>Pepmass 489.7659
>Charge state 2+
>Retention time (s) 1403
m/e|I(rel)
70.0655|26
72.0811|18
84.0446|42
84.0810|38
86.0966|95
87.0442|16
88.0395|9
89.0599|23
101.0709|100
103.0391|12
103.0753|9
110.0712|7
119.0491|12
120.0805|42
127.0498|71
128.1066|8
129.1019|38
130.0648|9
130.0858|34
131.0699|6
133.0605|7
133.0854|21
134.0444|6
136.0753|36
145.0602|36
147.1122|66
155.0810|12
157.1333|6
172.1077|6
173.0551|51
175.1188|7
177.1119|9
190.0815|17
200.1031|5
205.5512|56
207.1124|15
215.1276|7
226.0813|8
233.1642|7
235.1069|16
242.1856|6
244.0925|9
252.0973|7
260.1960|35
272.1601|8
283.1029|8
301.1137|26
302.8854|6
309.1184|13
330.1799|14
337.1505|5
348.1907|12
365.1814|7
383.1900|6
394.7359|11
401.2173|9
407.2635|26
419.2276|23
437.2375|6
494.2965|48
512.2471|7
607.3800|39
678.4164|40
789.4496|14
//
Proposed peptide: GDQALSFLK - almost certain, 99%
Chemical formula: C44H71N11O14
Monoisotopic mass: 977.5182 Da
Error: -1.0 ppm
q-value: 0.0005
Organism: Mus musculus
Precursor neutral mass: 977.517 Da
Ion assignments: 147.1122: y1 +K, 260.1960: y2 +L, 407.2635: y3 +F, 494.2965: y4 +S, 607.3800: y5 +L, 678.4164: y6 +A, 173.0551: b2 +GD, 301.1137: b3 +Q, 129.1019: y1-H2O, 130.0858: y1-NH3, 242.1856: y2-H2O, 789.4496: y7-NH3, 394.7359: y7-H2O^2, 283.1029: b3-H2O, 145.0602: a2, 172.1077: int QA-CO, 200.1031: int QA, 207.1124: int SF-CO, 235.1069: int SF, 244.0925: int DQ, 272.1601: int ALS, 330.1799: int LSF-H2O, 348.1907: int LSF, 419.2276: int ALSF, 84.0446: Imm-Q-NH3, 84.0810: Imm-K-NH3, 86.0966: Imm-L/I, 88.0395: Imm-D, 101.0709: Imm-Q, 120.0805: Imm-F

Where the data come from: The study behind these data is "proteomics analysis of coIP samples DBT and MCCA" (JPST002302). Source species: Mus musculus. Heart lysates in RIPA buffer immunoprecipitated with anti-DBT, anti-MCCA or IgG on protein G beads; tryptic peptides analysed label-free by nanoLC C18 on Q Exactive HF, positive ESI, data-dependent acquisition. Experimental condition: genotype: wild type; treatment: IgG control pull-down. Proteolysis was carried out with trypsin. These are HCD spectra.